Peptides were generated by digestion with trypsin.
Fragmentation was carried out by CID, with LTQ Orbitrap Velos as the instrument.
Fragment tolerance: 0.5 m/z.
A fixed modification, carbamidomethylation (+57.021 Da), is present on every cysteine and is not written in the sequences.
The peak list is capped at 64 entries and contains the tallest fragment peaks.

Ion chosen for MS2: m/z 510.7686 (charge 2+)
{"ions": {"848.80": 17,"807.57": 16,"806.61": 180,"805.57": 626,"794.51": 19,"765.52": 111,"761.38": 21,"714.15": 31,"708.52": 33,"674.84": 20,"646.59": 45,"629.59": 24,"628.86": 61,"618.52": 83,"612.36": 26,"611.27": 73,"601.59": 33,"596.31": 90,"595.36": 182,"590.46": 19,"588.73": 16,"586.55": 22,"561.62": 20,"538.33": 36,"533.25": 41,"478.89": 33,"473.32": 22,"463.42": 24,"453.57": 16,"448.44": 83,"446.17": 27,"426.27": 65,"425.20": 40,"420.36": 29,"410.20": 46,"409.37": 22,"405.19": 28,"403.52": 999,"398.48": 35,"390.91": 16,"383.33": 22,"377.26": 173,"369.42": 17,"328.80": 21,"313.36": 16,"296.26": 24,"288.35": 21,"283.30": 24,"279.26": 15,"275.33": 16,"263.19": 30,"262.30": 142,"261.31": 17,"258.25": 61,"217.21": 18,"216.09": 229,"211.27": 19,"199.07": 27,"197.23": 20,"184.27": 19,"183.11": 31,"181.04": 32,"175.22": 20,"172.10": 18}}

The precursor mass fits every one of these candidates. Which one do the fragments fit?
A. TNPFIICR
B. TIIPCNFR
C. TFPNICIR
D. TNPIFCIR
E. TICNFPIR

TNPIFCIR, option D. Series b and y, matched ions: 8 for A, 5 for B, 4 for C, 10 for D and 5 for E.

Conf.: 0.99
Interpreted peaks: 175.22 y1, 199.07 b2-NH3, 216.09 b2, 288.35 y2, 296.26 b3-NH3, 403.52 y6 2+, 409.37 b4-NH3, 426.27 b4, 448.44 y3, 595.36 y4, 596.31 y4 isotope, 708.52 y5, 805.57 y6, 806.61 y6 isotope